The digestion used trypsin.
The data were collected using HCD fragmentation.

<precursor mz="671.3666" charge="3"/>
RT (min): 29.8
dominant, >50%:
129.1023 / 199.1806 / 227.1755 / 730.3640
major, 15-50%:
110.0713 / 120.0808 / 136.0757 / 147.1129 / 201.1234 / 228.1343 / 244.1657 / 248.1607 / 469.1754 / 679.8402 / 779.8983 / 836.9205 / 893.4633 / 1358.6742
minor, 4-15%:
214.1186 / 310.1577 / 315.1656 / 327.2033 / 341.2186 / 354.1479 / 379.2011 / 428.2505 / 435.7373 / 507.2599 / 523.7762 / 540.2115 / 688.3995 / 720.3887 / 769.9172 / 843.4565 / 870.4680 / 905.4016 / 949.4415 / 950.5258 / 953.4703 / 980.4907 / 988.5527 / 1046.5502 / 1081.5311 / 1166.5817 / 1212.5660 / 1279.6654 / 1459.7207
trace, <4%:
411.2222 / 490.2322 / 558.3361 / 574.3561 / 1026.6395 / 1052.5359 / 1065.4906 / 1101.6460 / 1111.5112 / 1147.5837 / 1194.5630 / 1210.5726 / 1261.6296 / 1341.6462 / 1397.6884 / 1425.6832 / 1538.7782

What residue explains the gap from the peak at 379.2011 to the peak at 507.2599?
They sit 128.0588 apart, and that matches glutamine (Q) (residue mass 128.0586).

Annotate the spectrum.
147.1129: y1 +K, 248.1607: y2 +T, 379.2011: y3 +M, 507.2599: y4 +Q, 905.4016: y8, 1261.6296: y11 +TVR, 1358.6742: y12 +P, 679.8402: y12 2+, 1459.7207: y13 +T, 730.3640: y13 2+, 779.8983: y14 2+ +V, 836.9205: y15 2+ +N, 893.4633: y16 2+ +L, 227.1755: b2 +LL, 129.1023: y1-H2O, 490.2322: y4-NH3, 1341.6462: y12-NH3, 199.1806: a2, 201.1234: internal-VT, 214.1186: internal-NV, 228.1343: internal-LN, 315.1656: internal-NVT, 327.2033: internal-LNV, 341.2186: internal-LLN, 428.2505: internal-LNVT

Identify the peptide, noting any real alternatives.
LLLNVTPTVRPDADQMTK, 0.99

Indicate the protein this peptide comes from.
SCY1-like protein 2 (SCYL2, Q6P3W7), residues 306 to 323.

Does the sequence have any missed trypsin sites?
None present.